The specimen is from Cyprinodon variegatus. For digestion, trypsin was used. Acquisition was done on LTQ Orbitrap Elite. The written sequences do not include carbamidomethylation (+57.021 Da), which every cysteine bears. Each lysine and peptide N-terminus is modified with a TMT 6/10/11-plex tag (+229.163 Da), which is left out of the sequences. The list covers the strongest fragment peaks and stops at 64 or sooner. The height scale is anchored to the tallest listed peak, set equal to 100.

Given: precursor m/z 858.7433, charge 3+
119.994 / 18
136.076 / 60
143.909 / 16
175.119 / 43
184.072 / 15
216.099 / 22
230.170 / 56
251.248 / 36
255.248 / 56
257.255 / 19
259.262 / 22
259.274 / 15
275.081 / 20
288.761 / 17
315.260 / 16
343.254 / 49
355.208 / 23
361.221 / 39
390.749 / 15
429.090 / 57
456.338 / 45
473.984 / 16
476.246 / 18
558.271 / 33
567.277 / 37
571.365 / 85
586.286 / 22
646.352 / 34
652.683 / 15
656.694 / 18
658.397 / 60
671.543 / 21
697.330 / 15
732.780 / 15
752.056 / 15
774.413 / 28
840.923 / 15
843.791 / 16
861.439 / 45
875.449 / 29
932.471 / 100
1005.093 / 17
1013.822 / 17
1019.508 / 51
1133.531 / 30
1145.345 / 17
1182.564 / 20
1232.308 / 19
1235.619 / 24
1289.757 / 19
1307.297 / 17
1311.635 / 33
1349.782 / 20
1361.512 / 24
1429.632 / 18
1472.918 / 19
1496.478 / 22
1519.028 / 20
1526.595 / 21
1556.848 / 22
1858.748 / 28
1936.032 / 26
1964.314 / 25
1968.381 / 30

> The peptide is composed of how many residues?
23 residues in total.

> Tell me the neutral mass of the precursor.
Computed: 2573.208 Da. Method: (m/z − 1.00728) × 3.

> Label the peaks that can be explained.
Y immonium 136.076
y1+ 175.119
internal SQ 216.099
tag ion 230.170
internal CGG 275.081
a1+ 315.260
b1+ 343.254
y3+ 361.221
b2+ 456.338
y4+ 476.246
b3+ 571.365
y6+ 646.352
b4+ 658.397
y7+ 774.413
y8+ 861.439
b6+ 875.449
b7+ 932.471
y10+ 1019.508
y11+ 1182.564

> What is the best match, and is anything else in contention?
ILN[Deamidated]SCGGNSMGAYSASQGIDSVR - secure

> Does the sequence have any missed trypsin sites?
Missed sites: 0.